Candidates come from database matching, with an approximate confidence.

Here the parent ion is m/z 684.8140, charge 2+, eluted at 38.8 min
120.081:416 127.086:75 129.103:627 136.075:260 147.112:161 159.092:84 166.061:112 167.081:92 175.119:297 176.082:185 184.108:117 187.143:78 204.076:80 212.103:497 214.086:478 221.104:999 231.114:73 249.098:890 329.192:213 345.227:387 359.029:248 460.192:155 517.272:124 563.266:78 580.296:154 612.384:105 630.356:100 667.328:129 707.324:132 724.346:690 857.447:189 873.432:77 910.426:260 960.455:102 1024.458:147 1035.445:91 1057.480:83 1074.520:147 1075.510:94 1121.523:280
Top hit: FM[+15.9949]NSNEIGDGIR (99%)
Modified residues: oxidation on M2
Precursor mass error: -0.4 ppm
Bond coverage: 7 of 11
Precursor neutral mass: 1367.613 Da
Fragment ions: 120.081 [F immonium], 175.119 [y1+], 231.114 [b2-CH4SO+], 345.227 [y3+], 517.272 [y5+], 630.356 [y6+], 873.432 [y8+], 960.455 [y9+], 1057.480 [y10-NH3+], 1074.520 [y10+]

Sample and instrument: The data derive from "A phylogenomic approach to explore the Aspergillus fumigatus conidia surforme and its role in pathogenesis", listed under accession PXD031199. Sample details: material: conidial surface peptides (trypsin shaving); medium: potato dextrose agar. Digestion of the proteins employed trypsin. The instrument was Q Exactive HF.